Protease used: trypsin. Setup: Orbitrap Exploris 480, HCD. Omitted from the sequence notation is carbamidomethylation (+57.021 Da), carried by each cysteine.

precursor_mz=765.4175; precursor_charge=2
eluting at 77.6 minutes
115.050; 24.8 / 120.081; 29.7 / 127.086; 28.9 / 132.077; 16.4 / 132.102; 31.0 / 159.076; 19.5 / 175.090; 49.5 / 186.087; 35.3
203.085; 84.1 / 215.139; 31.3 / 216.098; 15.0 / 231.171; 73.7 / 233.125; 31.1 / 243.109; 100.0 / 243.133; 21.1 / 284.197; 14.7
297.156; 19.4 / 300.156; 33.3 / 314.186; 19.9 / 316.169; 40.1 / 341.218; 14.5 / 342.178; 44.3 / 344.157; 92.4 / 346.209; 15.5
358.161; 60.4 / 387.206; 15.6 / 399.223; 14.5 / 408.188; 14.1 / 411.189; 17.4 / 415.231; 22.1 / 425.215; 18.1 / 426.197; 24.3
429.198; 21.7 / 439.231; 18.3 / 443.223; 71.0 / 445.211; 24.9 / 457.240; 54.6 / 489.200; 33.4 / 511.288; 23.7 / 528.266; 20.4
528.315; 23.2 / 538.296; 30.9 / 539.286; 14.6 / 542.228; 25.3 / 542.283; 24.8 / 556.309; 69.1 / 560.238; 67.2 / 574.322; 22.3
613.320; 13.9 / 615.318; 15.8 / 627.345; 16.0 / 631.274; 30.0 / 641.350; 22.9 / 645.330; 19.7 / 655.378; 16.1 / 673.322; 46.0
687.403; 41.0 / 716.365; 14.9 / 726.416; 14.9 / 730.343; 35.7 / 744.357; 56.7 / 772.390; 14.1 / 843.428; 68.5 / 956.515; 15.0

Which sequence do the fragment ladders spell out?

The precursor's neutral mass is 1528.820 Da, given m/z 765.4175 and charge 2+.

We read the y series from the C-terminus, starting from water plus a proton (19.018):
y1 132.102: +113.084 = L/I
y2 231.171: +99.069 = V
y? 574.322: +343.151 = a gap, not read here
y? 687.403: +113.081 = L/I
Subtracting the last y ion from MH+: 842.42 = a gap, not read here

b series | from N-terminus | start H+ (1.007):
b2 203.085: +202.078 = maybe A + M, or D + S, or T + T; order not shown
b3 316.169: +113.084 = L/I
b4 445.211: +129.042 = E
b5 560.238: +115.027 = D
b6 673.322: +113.084 = L/I
b7 744.357: +71.035 = A
b8 843.428: +99.071 = V
b9 956.515: +113.087 = L/I

Reading, N- to C-terminus: (202.078 Da)LEDLAVL(343.151 Da)VL (unresolved stretches are given as masses). L = Leu or Ile.

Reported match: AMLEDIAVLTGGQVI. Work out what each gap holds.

AM weighs 202.078, for the gap of 202.078.
TGGQ weighs 343.149, for the gap of 343.151.
Peptide mass: 1528.817 Da (calculated).

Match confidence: confident, 99%
Peak labels: y1 132.102, y2 231.171, y6 574.322, y7 687.403, b2 203.085, b3 316.169, b4 445.211, b5 560.238, b6 673.322, b7 744.357, b8 843.428, b9 956.515, y3-H2O 341.218, y4-NH3 399.223, y6-H2O 556.309, b5-H2O 542.228, a2 175.090, a6 645.330, a7 716.365, int(TGG) 216.098, int(GGQ) 243.109, int(IAV) 284.197, int(DIA) 300.156, int(GGQV) 342.178, int(TGGQ) 344.157, int(LED) 358.161, int(EDIA) 429.198, int(MLED) 489.200